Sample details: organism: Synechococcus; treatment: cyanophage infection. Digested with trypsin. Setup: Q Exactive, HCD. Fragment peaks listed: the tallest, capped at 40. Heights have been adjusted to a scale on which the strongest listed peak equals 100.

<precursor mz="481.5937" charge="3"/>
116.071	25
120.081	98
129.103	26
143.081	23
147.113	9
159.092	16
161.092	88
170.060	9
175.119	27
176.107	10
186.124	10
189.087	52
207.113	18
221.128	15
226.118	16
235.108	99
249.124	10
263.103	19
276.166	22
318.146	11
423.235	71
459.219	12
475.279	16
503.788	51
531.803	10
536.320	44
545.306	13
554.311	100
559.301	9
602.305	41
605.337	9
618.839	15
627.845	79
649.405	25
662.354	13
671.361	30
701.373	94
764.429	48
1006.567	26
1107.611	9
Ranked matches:
1) TSFTGK(+57.02)DLLFTR [90%]
Formula: C65H103N17O20
Monoisotopic mass: 1441.7565 Da
Error: +1.9 ppm
Bond coverage: 11 of 11
Order not shown by the fragments: none
Peak labels: y9^2 at 554.311, int(SF) at 235.108, imm. F at 120.081, a2 at 161.092, y10^2 at 627.845, y3 at 423.235, b2 at 189.087, y8^2 at 503.788, y6 at 764.429, y4 at 536.320, y11^2 at 671.361, y1 at 175.119, y8 at 1006.567, y5 at 649.405, y2 at 276.166, int(SF-CO) at 207.113, y7^2 at 475.279, int(FT-CO) at 221.128, y10-H2O^2 at 618.839, y9-H2O^2 at 545.306, y11-H2O^2 at 662.354, int(TGK(+57.02)D) at 459.219, b3-H2O at 318.146, int(FT) at 249.124, y9 at 1107.611